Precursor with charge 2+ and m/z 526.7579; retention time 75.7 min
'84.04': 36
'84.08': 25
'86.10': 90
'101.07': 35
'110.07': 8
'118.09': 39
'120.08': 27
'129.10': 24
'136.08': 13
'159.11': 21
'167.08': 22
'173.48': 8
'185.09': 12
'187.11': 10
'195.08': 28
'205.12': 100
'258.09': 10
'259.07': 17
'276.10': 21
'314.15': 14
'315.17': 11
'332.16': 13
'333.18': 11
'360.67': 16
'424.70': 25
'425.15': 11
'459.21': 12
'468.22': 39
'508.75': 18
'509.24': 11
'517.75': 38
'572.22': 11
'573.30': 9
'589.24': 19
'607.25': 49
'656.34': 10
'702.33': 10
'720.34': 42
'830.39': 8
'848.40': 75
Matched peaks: {"118.09": "y1 +V", "205.12": "y2 +S", "333.18": "y3 +Q", "276.10": "b2 +QM(ox)", "607.25": "b5 +PSF", "720.34": "b6 +L", "848.40": "b7 +Q", "187.11": "y2-H2O", "315.17": "y3-H2O", "258.09": "b2-H2O", "259.07": "b2-NH3", "589.24": "b5-H2O", "656.34": "b6-CH4SO", "702.33": "b6-H2O", "830.39": "b7-H2O", "101.07": "a1", "517.75": "p-H2O++", "167.08": "internal PS-H2O", "185.09": "internal PS", "314.15": "internal PSF-H2O", "332.16": "internal PSF", "573.30": "internal PSFLQ", "84.04": "Q-NH3 immonium", "86.10": "L/I immonium", "120.08": "F immonium"}
Best hit: QM(ox)PSFLQSV
Conf.: 0.99
Modifications: oxidation on M2
Theoretical neutral mass: 1051.5008 Da
Precursor error: +0.4 ppm
Explained intensity: 73%
Bond coverage: 5 of 8
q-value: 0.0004
Protein match: DNA-dependent protein kinase catalytic subunit (PRKDC, P78527)
Position in protein: 409-417
Order not shown by the fragments: Q1-M2, P3-F5

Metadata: Sampled organism(s): Homo sapiens. Sample conditions: run type: fraction series; strain: SK-N-MC expressing HLA-A*02:01; material: cells; health: Ewing sarcoma; treatment: interferon gamma; dose: 100 IU/mL; time: 24 h; extract: HLA class I peptides (bb7.2 immunoprecipitation); fraction: 7. Digestion protocol: none (no protease). How were the spectra acquired? On Orbitrap Fusion, using HCD.